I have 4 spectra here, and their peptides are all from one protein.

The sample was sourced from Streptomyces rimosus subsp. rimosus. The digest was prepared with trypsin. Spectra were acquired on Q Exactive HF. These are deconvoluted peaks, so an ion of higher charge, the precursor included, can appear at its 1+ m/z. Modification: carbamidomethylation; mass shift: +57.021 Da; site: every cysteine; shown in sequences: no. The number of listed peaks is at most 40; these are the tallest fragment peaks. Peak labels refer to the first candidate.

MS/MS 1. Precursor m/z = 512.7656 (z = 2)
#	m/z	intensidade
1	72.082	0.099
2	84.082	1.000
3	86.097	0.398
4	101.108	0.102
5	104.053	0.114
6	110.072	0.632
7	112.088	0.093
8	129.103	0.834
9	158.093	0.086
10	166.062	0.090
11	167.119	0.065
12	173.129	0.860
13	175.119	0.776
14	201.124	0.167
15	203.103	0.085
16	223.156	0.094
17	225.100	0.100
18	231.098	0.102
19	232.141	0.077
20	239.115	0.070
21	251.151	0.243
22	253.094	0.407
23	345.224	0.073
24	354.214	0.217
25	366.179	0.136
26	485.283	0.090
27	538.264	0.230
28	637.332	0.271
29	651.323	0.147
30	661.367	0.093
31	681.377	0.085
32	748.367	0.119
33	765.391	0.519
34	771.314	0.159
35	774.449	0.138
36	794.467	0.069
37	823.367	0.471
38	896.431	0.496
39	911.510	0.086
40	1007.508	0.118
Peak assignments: y(1) +R 175.119, y(4) +FTD 538.264, y(5) +V 637.332, y(6) +Q 765.391, y(7) +M 896.431, y(1)-NH3 158.093, y(6)-NH3 748.367, a(1) 101.108, immonium V 72.082, immonium K-NH3 84.082, immonium M 104.053, immonium R-NH3 112.088
Call: KMQVFTDR
Assignment confidence: 0.99
Not ruled out: nothing close

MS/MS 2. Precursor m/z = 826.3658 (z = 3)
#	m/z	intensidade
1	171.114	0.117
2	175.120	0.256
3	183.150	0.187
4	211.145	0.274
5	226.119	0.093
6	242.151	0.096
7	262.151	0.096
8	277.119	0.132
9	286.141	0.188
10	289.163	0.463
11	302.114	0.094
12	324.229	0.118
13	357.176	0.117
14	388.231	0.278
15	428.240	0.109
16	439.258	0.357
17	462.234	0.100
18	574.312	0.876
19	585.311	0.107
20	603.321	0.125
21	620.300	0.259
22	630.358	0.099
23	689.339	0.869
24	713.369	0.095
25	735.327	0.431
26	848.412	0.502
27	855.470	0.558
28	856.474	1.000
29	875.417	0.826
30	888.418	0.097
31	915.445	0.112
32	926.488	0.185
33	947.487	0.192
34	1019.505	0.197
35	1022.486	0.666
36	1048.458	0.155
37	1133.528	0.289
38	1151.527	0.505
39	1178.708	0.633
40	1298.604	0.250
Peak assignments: y(1) +R 175.120, y(3) +GG 289.163, y(4) +V 388.231, y(5) +W 574.312, y(6) +D 689.339, y(7) +W 875.417, y(8) +F 1022.486, y(9) +E 1151.527, y(10) +F 1298.604, b(2) +VA 171.114, b(3) +D 286.141, b(6) +FGI 603.321, b(10) 1048.458, y(9)-H2O 1133.528, b(6)-H2O 585.311, int FE 277.119, int WD 302.114
Call: VADFGIDTDNMFEFWDWVGGR
Assignment confidence: 0.99
Not ruled out: nothing close

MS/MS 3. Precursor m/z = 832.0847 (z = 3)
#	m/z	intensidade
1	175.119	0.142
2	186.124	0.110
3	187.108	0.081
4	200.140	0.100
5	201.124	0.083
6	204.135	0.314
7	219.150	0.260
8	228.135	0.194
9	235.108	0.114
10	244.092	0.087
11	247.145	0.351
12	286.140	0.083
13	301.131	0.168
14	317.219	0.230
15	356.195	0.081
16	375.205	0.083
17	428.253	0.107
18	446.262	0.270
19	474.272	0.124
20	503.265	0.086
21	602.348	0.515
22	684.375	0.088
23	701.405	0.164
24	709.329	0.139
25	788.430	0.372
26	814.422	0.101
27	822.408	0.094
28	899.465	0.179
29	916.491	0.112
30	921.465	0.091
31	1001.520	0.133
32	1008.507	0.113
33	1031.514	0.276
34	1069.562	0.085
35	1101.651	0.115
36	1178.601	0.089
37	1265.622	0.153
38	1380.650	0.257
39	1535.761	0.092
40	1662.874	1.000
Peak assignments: y(2) +GK 204.135, y(3) +L 317.219, y(4) +E 446.262, y(6) +GV 602.348, y(7) +W 788.430, y(8) +Q 916.491, y(9) +D 1031.514, y(10) +F 1178.601, y(11) +S 1265.622, y(12) +D 1380.650, b(2) +VF 247.145, b(4) +VQ 474.272, b(7) +GAV 701.405, b(9) +WN 1001.520, y(2)-H2O 186.124, y(2)-NH3 187.108, y(4)-H2O 428.253, y(8)-NH3 899.465, b(7)-NH3 684.375, a(2) 219.150, int VQ-CO 200.140, int VQ 228.135, int SF 235.108, int DQ 244.092, int GVE 286.140, int WN 301.131, int VQGA 356.195, int FVQ 375.205
Call: VFVQGAVWNIDSFDQWGVELGK
Assignment confidence: 0.99
Not ruled out: nothing close

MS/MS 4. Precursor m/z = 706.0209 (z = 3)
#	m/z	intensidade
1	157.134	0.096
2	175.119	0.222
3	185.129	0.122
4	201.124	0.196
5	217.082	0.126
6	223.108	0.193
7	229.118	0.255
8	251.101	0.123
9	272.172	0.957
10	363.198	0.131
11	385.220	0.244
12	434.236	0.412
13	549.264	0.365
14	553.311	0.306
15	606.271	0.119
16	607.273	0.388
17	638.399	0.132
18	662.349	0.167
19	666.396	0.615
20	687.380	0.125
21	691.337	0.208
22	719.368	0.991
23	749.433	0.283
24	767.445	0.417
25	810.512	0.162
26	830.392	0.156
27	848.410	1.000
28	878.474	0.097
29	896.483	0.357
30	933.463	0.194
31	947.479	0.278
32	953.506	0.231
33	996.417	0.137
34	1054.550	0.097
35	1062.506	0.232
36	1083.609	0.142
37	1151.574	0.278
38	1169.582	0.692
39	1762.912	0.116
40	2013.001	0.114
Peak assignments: y(1) +R 175.119, y(3) +ST 363.198, y(4) +A 434.236, y(5) +D 549.264, y(6) +L 662.349, y(7) +G 719.368, y(8) +E 848.410, y(9) +V 947.479, y(10) +D 1062.506, b(3) +RVE 385.220, b(5) +PA 553.311, b(6) +L 666.396, b(7) +T 767.445, b(8) +E 896.483, b(9) +G 953.506, b(10) +T 1054.550, b(11) +D 1169.582, y(8)-H2O 830.392, b(7)-H2O 749.433, b(8)-H2O 878.474, b(11)-H2O 1151.574, a(6) 638.399, int AL-CO 157.134, int AL 185.129, int VE-CO 201.124, int TD 217.082, int VE 229.118
Call: RVEPALTEGTDVEGLDASTR
Assignment confidence: 0.99
Not ruled out: nothing close

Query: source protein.
Glucose-6-phosphate isomerase (pgi, A0ABY3Z9F7).

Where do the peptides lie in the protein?
KMQVFTDR (127-134), VADFGIDTDNMFEFWDWVGGR (253-273), VFVQGAVWNIDSFDQWGVELGK (492-513), RVEPALTEGTDVEGLDASTR (518-537).

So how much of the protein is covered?
They cover 13% of the protein, 71 of its 549 residues.